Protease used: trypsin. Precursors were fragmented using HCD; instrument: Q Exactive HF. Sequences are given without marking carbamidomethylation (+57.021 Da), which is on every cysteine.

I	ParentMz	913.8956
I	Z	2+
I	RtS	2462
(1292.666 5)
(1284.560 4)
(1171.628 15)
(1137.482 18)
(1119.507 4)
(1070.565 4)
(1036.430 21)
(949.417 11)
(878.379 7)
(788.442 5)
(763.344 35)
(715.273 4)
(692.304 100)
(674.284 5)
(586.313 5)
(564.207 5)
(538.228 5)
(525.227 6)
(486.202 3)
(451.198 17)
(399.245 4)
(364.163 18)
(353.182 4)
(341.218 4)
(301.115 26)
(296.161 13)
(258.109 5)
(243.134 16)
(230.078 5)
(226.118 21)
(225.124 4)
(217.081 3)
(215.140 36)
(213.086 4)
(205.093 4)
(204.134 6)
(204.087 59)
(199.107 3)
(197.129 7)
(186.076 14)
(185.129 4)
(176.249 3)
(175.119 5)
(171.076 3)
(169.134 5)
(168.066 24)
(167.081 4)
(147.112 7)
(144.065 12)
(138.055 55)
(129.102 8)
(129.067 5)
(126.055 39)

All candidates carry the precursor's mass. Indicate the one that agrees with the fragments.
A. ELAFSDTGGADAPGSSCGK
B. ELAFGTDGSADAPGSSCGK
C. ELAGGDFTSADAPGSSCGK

Candidate C, ELAGGDFTSADAPGSSCGK.

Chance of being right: 0.99
What each peak is:
692.304	y7+
215.140	a2+
763.344	y8+
301.115	int AGGD
1036.430	y11+
226.118	int APG
364.163	y3+
1137.482	y12+
451.198	y4+
243.134	b2+
296.161	b3-H2O+
949.417	b10+
129.102	y1-H2O+
878.379	b9+
147.112	y1+
204.134	y2+
525.227	b6-H2O+
538.228	y5+
129.067	int AG
230.078	int GGD
258.109	int ADA
674.284	y7-H2O+
1284.560	y13+
353.182	b4-H2O+
225.124	b2-H2O+
185.129	int LA